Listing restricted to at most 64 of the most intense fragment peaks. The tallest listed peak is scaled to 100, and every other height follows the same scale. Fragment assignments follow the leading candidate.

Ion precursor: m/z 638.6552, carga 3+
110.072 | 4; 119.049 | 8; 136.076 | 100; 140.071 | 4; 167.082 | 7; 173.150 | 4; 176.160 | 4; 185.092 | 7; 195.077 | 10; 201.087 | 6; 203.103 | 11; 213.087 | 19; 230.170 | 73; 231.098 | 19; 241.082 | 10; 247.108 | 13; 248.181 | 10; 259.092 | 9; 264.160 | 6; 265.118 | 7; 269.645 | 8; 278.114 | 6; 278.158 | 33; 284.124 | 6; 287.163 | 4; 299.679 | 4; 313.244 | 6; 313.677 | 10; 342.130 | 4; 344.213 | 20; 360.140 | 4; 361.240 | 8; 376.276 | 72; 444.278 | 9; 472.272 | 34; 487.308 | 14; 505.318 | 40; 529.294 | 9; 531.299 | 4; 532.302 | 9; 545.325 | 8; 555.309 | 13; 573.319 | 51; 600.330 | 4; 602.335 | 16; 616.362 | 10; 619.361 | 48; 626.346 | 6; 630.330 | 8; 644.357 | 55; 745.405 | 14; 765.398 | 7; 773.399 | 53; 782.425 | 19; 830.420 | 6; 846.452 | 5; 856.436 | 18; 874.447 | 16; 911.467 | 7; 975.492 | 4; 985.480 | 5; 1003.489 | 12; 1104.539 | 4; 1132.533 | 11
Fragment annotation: y1+ = 376.276, y2+ = 505.318, y3+ = 619.361, y4+ = 782.425, y5+ = 911.467, b1+ = 344.213, b2+ = 472.272, b3+ = 573.319, b4+ = 644.357, b5+ = 773.399, b6+ = 874.447, b7+ = 1003.489, b8+ = 1132.533, y2-H2O+ = 487.308, y3-NH3+ = 602.335, y4-NH3+ = 765.398, b3-H2O+ = 555.309, b4-H2O+ = 626.346, b6-H2O+ = 856.436, b7-H2O+ = 985.480, a2+ = 444.278, a3+ = 545.325, a4+ = 616.362, a5+ = 745.405, a6+ = 846.452, a7+ = 975.492, a8+ = 1104.539, int(AE) = 201.087, int(ET-CO) = 203.103, int(ET-H2O) = 213.087, int(ET) = 231.098, int(EE-H2O) = 241.082, int(EE) = 259.092, int(YN) = 278.114, int(ETE-H2O) = 342.130, int(ETE) = 360.140, imm(Y) = 136.076, whole tag = 230.170
Top candidate: [TMT6plex]-NQTAETEEYNEK[TMT6plex] [99%]
Mods: a TMT 6/10/11-plex tag on the N-terminus and a TMT 6/10/11-plex tag on K12
Chemical formula: C75[13C]8H130N18[15N]2O31
Calculated monoisotopic mass: 1912.9420 Da
Precursor mass error: +0.9 ppm
Matched intensity: 80%
Backbone bonds with an ion: 11 of 11
Protein: Heat shock 70 kDa protein PPF203 (P12078)
Residues: 184-195
Species: Plasmodium falciparum
Neutral mass: 1912.944 Da
Order taken from the database: none

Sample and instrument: Species sampled: Plasmodium falciparum. Sample conditions: run type: fraction series; material: live cells; treatment: SC83288 dose series and vehicle (DMSO); thermal challenge temperature: 37 °C; TMT channels: 10-point SC83288 concentration range and DMSO; fraction: 8. Proteins were cut into peptides with trypsin. How were the spectra acquired? On Q Exactive, using HCD.